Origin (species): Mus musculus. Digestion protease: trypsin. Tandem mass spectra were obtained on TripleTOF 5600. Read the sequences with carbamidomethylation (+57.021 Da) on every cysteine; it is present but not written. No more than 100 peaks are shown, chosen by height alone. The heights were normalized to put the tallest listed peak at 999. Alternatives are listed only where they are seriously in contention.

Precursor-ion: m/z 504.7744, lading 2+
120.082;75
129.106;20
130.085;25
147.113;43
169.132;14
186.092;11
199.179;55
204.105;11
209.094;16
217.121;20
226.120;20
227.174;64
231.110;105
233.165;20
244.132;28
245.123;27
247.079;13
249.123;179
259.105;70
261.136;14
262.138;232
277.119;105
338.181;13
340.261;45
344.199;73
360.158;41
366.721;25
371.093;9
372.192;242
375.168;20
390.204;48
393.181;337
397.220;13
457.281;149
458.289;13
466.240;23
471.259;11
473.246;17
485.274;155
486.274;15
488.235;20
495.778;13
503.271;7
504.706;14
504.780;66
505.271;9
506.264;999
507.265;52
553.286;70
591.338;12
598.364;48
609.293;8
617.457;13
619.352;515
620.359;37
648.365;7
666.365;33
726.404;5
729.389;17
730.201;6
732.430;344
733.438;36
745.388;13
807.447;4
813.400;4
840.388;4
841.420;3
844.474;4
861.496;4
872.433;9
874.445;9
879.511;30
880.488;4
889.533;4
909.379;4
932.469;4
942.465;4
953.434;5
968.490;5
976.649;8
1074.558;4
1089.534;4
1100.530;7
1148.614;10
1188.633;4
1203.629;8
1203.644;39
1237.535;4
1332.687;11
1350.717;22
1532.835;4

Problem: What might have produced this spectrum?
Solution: EFLILMDK
Confidence in the match: 0.99

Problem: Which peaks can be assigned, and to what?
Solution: 120.082 -> Imm-F | 130.085 -> y1-NH3 | 147.113 -> y1 | 244.132 -> y2-H2O | 245.123 -> y4-NH3^2+ | 249.123 -> a2 | 259.105 -> b2-H2O | 262.138 -> y2 | 277.119 -> b2 | 340.261 -> internal LIL | 360.158 -> internal LMD | 366.721 -> y6^2+ | 372.192 -> b3-H2O | 375.168 -> y3-H2O | 390.204 -> b3 | 393.181 -> y3 | 473.246 -> internal ILMD | 485.274 -> b4-H2O | 486.274 -> b4-H2O M+1 | 495.778 -> precursor-H2O^2+ | 504.780 -> precursor^2+ | 598.364 -> b5-H2O | 619.352 -> y5 | 620.359 -> y5 M+1 | 732.430 -> y6 | 733.438 -> y6 M+1 | 861.496 -> y7-H2O | 879.511 -> y7

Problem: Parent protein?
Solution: Cytochrome P450 2C29 (Cyp2c29, Q64458), residues 193 to 200.